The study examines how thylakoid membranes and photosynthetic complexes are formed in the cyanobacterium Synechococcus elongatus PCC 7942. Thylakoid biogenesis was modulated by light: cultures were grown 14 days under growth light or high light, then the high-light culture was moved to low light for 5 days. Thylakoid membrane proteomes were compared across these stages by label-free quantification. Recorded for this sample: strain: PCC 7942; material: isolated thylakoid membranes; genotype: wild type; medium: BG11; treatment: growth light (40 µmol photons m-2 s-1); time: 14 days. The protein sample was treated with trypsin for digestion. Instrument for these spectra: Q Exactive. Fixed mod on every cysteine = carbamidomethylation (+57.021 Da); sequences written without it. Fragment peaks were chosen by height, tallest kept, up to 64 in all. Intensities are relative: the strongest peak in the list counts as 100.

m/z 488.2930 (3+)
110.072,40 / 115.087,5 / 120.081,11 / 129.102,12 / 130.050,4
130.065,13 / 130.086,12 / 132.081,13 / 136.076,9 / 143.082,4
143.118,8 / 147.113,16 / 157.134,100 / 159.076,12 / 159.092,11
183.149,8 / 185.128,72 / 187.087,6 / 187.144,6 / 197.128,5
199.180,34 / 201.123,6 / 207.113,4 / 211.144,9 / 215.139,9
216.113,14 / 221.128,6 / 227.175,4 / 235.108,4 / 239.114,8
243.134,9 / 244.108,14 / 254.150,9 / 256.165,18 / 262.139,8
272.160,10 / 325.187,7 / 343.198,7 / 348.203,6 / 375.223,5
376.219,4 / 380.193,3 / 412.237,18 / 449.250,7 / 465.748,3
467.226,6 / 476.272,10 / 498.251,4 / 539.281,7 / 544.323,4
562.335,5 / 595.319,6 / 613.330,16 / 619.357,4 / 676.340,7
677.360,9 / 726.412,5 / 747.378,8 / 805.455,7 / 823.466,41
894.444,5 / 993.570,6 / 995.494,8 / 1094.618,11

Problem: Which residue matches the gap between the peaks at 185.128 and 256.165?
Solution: The match is alanine (A): gap 71.037, residue mass 71.037.

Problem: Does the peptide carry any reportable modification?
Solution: No modification to report.

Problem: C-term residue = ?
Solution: K, lysine.

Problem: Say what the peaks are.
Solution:
* 157.13 = a2
* 185.13 = b2
* 823.47 = y7
* 110.07 = imm H
* 256.17 = b3
* 412.24 = y7++
* 613.33 = y5
* 147.11 = y1
* 129.10 = y1-H2O
* 159.08 = int. TG
* 130.09 = y1-NH3
* 1094.62 = y10
* 272.16 = int. ITG
* 476.27 = y4
* 211.14 = int. LP
* 254.15 = int. ITG-H2O
* 215.14 = int. IT
* 677.36 = int. PLHTLD
* 262.14 = y2
* 183.15 = int. LP-CO
* 239.11 = int. HT
* 449.25 = int. PLHT
* 805.46 = y7-H2O
* 343.20 = int. AITG
* 595.32 = y5-H2O
* 993.57 = y9
* 348.20 = int. PLH
* 467.23 = int. HTLD
* 187.14 = int. IT-CO
* 115.09 = int. AA-CO
* 197.13 = int. IT-H2O
* 562.34 = int. PLHTL
* 726.41 = y6
* 375.22 = y3
* 143.08 = int. AA

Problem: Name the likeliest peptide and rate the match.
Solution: LAAITGLPLHTLDK
Reliability: almost certain

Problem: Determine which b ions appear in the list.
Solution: b2 and b3.